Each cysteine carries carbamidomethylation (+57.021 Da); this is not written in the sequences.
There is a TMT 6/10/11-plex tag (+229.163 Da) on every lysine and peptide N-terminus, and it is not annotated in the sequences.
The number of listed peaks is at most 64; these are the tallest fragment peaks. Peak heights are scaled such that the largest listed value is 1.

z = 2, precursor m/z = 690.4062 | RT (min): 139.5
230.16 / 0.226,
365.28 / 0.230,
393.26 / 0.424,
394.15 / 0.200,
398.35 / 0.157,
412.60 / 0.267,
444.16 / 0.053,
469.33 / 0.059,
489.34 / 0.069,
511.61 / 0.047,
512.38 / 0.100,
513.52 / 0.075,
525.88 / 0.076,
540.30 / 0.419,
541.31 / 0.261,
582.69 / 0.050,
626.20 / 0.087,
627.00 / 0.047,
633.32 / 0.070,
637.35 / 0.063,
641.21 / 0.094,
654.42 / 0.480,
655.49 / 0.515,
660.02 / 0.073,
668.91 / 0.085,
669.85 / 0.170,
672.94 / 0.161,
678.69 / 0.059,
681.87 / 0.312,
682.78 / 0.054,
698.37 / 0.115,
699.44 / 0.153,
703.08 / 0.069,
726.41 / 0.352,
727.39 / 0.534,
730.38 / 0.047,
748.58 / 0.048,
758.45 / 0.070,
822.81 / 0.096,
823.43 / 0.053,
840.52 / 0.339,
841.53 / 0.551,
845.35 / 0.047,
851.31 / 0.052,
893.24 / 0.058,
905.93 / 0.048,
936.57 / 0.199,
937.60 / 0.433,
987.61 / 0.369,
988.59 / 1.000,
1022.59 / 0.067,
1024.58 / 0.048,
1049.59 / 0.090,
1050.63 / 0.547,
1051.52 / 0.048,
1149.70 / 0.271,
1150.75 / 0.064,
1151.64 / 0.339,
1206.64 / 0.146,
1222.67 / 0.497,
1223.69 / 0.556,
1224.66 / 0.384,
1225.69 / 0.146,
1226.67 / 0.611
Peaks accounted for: 654.42 = y6 | 393.26 = b1 | 540.30 = b2 | 987.61 = y8 | 726.41 = b3 | 840.52 = y7 | 365.28 = a1 | 936.57 = b5 | 698.37 = a3 | 512.38 = a2 | 1049.59 = b6 | 637.35 = y6-NH3 | 823.43 = b4
Peptide call: YFWPLLVGR, 99%
Modifications: only the fixed ones; Chemical formula: C67[13C]4H103N14[15N]O13; Calculated monoisotopic mass: 1378.7964 Da; Bonds covered: 6 of 8; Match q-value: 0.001; Source protein: Leucine-rich PPR motif-containing protein, mitochondrial (LRPPRC, P42704); Protein positions: 441-449; Cleavage: one end was not made by the enzyme

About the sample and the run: The sample analysed here came from Homo sapiens. Conditions of this sample: fraction: 18. Digestion of the proteins employed trypsin. Spectra were recorded on Orbitrap Fusion Lumos using CID fragmentation. Fragment masses are of low resolution, good to about 0.5 m/z.